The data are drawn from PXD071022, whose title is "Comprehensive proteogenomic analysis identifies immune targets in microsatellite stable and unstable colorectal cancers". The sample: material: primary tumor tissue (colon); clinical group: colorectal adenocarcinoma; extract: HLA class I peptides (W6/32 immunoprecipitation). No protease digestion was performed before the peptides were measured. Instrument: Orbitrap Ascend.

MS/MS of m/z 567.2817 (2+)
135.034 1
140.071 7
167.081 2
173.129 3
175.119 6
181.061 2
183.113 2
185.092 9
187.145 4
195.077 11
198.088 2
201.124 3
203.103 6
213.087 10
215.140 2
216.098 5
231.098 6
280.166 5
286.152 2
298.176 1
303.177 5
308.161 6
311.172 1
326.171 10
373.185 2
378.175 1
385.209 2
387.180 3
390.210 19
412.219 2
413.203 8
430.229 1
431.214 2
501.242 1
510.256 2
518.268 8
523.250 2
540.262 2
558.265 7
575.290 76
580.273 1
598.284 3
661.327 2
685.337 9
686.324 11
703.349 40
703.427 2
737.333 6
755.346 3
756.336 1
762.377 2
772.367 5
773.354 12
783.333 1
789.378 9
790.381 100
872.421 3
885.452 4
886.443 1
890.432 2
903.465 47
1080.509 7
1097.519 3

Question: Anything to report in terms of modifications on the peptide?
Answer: No, there is none to report.

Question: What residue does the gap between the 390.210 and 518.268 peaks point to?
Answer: Measured gap 128.058 versus residue mass 128.059: a match to glutamine (Q).

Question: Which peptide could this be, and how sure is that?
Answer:
1. ETLSQGQSQR (confident)

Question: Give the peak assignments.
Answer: y1 +R 175.119 | y2 +Q 303.177 | y3 +S 390.210 | y4 +Q 518.268 | y5 +G 575.290 | y6 +Q 703.349 | y7 +S 790.381 | y8 +L 903.465 | b2 +ET 231.098 | b4 +LS 431.214 | y2-NH3 286.152 | y3-NH3 373.185 | y4-NH3 501.242 | y6-H2O 685.337 | y6-NH3 686.324 | y7-H2O 772.367 | y7-NH3 773.354 | y7-NH3^2 387.180 | y8-H2O 885.452 | y8-NH3 886.443 | b2-H2O 213.087 | b3-H2O 326.171 | b4-H2O 413.203 | b6-H2O 598.284 | a2 203.103 | int(LS-CO) 173.129 | int(LS-H2O) 183.113 | int(TL-CO) 187.145 | int(SQ-H2O) 198.088 | int(LS) 201.124 | int(TL) 215.140 | int(SQ) 216.098 | int(TLSQ) 430.229

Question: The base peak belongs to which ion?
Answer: m/z 790.381, ion y7, the last 7 residues (SQGQSQR), charge 1+.